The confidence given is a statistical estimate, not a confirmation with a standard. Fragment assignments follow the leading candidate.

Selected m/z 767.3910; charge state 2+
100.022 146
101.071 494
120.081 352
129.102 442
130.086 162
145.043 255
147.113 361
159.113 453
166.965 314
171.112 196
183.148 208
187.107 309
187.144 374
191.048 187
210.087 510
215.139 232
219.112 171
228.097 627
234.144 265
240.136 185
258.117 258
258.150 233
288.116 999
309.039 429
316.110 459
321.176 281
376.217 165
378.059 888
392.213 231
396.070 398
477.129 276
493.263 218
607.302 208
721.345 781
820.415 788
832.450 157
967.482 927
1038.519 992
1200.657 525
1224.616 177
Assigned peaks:
m/z 147.113: y1
m/z 376.217: y3
m/z 832.450: y7
m/z 1200.657: y11
m/z 129.102: y1-18
m/z 130.086: y1-17
m/z 258.150: y2-17
m/z 316.110: b2-18
m/z 101.071: Imm-Q
Best match: WM(ox)PGTLTNQITQK
Estimated confidence: 90%
Chemical formula: C67H108N18O21S
Mass error: +1.1 ppm
Explained intensity: 19%
Bond coverage: 4 of 12
Neutral mass: 1532.767 Da

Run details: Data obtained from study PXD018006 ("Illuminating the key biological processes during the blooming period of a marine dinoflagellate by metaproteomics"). This one is from Prorocentrum donghaiense. Experimental condition: material: cells (field phytoplankton); setting: coastal sea, dinoflagellate bloom area; extract: tryptic peptides, high-pH reversed-phase fraction. Digestion of the proteins employed trypsin. Data were collected with HCD fragmentation on Q Exactive HF.